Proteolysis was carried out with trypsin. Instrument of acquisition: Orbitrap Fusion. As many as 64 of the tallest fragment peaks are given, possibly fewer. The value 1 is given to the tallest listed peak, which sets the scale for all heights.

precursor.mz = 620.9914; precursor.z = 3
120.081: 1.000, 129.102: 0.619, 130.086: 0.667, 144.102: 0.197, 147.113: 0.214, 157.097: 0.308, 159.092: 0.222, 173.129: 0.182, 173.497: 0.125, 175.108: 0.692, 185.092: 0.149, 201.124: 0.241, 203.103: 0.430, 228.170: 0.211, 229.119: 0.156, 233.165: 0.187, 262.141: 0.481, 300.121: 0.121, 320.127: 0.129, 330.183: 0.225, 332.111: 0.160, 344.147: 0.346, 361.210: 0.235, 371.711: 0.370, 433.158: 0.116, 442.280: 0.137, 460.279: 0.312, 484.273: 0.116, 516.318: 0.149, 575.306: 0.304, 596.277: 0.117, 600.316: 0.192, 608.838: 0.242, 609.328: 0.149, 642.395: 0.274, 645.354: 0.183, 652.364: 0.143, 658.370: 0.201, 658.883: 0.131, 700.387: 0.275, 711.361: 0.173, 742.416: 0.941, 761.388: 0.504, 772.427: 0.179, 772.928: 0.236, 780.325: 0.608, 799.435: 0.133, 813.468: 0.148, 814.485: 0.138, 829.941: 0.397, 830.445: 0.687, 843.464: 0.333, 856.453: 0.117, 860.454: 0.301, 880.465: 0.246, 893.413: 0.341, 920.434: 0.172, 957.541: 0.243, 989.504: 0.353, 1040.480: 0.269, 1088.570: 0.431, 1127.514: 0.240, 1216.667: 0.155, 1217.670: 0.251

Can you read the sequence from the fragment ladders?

The neutral mass is 1859.952 Da for the 3+ precursor at m/z 620.9914.

Stepping through the y ions from the C-terminus, beginning from water plus a proton (19.018):
y1 147.113: +128.095 = K
y2 262.141: +115.028 = D
y3 361.210: +99.069 = V
y4 460.279: +99.069 = V
y5 575.306: +115.027 = D
y6 761.388: +186.082 = W
y7 860.454: +99.066 = V
y8 989.504: +129.050 = E
y9 1088.570: +99.066 = V
y10 1216.667: +128.097 = K
From the final y ion to the full peptide (MH+): 644.29 = an unread stretch

b series, read from the N-terminus, beginning at a proton (1.007):
b2 203.103: +202.096 = a gap (could be A + M, or T + T, in either order)
b4 433.158: +230.055 = a gap consistent with D + D

b 433.158 plus y 1216.667 differs from the neutral mass plus two protons by 212.14 = a gap (could be L/I + V, in either order)

These steps get as far as (202.096 Da)(230.055 Da)(212.14 Da)KVEVWDVVDK, leaving the gaps open.

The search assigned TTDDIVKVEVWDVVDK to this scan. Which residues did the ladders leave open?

TT accounts for the 202.096 gap (calc. 202.095).
DD accounts for the 230.055 gap (calc. 230.054).
IV accounts for the 212.14 gap (calc. 212.152).
Whole peptide: calculated 1859.952 Da, measured 1859.952.

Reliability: high
Peak assignments: 129.102 -> y1-18, 130.086 -> y1-17, 147.113 -> y1, 159.092 -> immonium W, 175.108 -> a2, 185.092 -> b2-18, 203.103 -> b2, 262.141 -> y2, 300.121 -> b3-18, 332.111 -> internal TDD, 344.147 -> internal DDI, 361.210 -> y3, 433.158 -> b4, 460.279 -> y4, 575.306 -> y5, 600.316 -> y10-17^2+, 608.838 -> y10^2+, 658.370 -> y11^2+, 761.388 -> y6, 772.427 -> y13^2+, 772.928 -> y13^2+ isotope, 829.941 -> y14^2+, 830.445 -> y14^2+ isotope, 860.454 -> y7, 880.465 -> y15^2+, 989.504 -> y8, 1088.570 -> y9, 1216.667 -> y10